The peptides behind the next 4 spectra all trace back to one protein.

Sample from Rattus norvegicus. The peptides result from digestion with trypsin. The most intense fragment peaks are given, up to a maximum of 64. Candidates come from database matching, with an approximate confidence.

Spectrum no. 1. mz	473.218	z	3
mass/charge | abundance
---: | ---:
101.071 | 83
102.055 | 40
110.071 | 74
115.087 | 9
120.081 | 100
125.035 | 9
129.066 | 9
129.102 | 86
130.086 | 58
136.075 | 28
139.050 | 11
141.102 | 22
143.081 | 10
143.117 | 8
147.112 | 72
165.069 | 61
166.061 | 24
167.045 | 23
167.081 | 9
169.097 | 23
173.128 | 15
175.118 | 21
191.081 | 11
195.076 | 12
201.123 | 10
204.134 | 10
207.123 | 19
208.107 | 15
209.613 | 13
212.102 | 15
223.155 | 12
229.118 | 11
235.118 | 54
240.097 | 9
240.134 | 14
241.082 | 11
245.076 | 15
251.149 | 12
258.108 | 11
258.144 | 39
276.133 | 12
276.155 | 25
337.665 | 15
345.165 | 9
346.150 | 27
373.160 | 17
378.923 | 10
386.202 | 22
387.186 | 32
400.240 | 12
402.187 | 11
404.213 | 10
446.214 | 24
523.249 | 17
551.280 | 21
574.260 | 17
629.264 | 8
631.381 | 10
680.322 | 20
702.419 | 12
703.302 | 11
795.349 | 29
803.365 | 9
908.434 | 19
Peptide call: M(ox)QPHLDEFQEK - 0.99
Assignments:
101.071	immonium Q
102.055	immonium E
110.071	immonium H
120.081	immonium F
129.102	y1-H2O
130.086	y1-NH3
147.112	y1
212.102	b2-CH4SO
258.144	y2-H2O
276.155	y2
386.202	y3-H2O
387.186	y3-NH3
404.213	y3
446.214	b4-CH4SO
523.249	y8²⁺
551.280	y4
680.322	y5
795.349	y6
803.365	b7-CH4SO
908.434	y7

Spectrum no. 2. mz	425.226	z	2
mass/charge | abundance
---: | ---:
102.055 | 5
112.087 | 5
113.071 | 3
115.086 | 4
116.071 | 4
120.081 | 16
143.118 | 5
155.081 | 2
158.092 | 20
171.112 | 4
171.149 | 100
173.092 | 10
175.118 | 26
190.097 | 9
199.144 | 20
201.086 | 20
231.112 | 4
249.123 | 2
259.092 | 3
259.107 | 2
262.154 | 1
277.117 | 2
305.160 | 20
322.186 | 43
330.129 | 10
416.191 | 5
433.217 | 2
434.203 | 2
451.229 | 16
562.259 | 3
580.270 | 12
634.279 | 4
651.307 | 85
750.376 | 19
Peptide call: VVAEEFR - 0.99
Assignments:
102.055	immonium E
112.087	immonium R-NH3
120.081	immonium F
143.118	internal VA-CO
158.092	y1-NH3
171.112	internal VA
171.149	a2
173.092	internal AE-CO
175.118	y1
199.144	b2
201.086	internal AE
249.123	internal EF-CO
259.092	internal EE
259.107	internal EF-H2O
277.117	internal EF
305.160	y2-NH3
322.186	y2
330.129	internal AEE
433.217	y3-H2O
434.203	y3-NH3
451.229	y3
562.259	y4-H2O
580.270	y4
634.279	y5-NH3
651.307	y5
750.376	y6

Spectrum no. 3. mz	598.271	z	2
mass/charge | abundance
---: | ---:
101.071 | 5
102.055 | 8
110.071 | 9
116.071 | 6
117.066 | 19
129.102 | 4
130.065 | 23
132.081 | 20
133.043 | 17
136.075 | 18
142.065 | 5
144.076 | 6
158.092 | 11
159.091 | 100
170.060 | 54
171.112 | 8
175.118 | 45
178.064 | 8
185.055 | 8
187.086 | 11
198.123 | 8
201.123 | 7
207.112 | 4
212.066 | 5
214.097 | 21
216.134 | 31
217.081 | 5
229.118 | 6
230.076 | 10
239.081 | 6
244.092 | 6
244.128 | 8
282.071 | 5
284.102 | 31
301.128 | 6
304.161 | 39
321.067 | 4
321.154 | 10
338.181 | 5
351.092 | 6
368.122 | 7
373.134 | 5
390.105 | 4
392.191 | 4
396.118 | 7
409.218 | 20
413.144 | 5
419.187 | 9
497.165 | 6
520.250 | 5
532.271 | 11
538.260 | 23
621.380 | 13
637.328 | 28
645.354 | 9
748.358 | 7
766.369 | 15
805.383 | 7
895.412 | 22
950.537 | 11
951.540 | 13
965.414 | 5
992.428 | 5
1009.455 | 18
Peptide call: WNEEVEAYR - 0.99
Assignments:
102.055	immonium E
136.075	immonium Y
158.092	y1-NH3
159.091	immonium W
175.118	y1
201.123	internal EV-CO
229.118	internal EV
244.092	internal NE
284.102	b2-NH3
301.128	b2
321.154	y2-NH3
338.181	y2
373.134	internal NEE
392.191	y3-NH3
409.218	y3
413.144	b3-NH3
520.250	y4-H2O
538.260	y4
637.328	y5
748.358	y6-H2O
766.369	y6
895.412	y7
992.428	y8-NH3
1009.455	y8

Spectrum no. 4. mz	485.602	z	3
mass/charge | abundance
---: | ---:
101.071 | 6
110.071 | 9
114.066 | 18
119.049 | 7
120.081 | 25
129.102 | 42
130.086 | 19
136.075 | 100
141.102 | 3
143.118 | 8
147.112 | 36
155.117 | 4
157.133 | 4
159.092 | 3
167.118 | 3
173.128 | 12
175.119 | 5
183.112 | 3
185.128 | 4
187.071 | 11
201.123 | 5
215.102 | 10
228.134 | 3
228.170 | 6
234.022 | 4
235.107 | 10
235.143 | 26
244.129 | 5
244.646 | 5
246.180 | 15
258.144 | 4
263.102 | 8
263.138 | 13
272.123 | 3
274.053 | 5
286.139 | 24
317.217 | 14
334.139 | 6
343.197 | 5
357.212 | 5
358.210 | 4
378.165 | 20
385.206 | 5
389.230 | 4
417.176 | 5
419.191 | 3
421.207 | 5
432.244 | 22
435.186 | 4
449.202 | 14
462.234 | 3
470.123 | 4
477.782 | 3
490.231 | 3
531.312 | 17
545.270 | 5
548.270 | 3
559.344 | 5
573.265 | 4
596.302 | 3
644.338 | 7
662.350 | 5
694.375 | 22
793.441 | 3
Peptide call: VKDFATVYVDAVK - 0.99
Assignments:
120.081	immonium F
129.102	y1-H2O
130.086	y1-NH3
136.075	immonium Y
147.112	y1
173.128	internal TV-CO
183.112	internal TV-H2O
187.071	internal DA
201.123	internal TV
215.102	internal VD
228.170	b2
235.107	internal DF-CO
235.143	internal VY-CO
244.129	internal KD
246.180	y2
263.102	internal DF
263.138	internal VY
286.139	internal VDA
317.217	y3
334.139	internal DFA
343.197	b3
378.165	internal YVD
385.206	internal VDAV
432.244	y4
435.186	internal DFAT
449.202	internal YVDA
462.234	internal KDFA
531.312	y5
596.302	b11-H2O²⁺
644.338	b6-H2O
662.350	b6
694.375	y6
793.441	y7

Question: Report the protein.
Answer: Apolipoprotein A-I (Apoa1, P04639).

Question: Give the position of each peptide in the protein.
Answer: VKDFATVYVDAVK (34-46), MQPHLDEFQEK (120-130), WNEEVEAYR (131-139), VVAEEFR (162-168).

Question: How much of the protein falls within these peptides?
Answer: 40 of 259 amino acid residues (15%).